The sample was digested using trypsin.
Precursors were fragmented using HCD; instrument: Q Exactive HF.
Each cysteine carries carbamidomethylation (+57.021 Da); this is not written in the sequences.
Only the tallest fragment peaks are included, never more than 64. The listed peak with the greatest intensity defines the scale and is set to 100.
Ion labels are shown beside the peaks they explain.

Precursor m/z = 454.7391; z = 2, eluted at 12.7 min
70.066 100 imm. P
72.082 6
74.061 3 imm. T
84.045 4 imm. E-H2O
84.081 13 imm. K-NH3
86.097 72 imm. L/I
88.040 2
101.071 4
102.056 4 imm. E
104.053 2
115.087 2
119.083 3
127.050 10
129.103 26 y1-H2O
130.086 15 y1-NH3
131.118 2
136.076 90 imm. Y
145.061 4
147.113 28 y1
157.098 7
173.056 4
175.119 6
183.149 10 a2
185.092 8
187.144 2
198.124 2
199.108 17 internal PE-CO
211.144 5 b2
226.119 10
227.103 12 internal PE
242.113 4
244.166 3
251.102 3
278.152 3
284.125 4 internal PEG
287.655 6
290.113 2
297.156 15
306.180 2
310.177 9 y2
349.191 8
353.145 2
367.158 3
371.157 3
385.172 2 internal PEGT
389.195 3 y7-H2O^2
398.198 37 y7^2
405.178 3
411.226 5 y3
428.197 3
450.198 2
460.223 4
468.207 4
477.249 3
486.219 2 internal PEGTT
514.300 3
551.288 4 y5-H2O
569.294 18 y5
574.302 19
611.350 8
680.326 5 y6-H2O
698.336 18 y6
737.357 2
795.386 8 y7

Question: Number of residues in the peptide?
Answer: 8 residues long.

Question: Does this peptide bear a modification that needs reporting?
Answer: The answer is no.

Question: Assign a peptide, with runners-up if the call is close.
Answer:
1. LPEGTTYK	0.99

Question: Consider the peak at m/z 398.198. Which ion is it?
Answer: m/z 398.198, ion y7^2, the last 7 residues (PEGTTYK), charge 2+.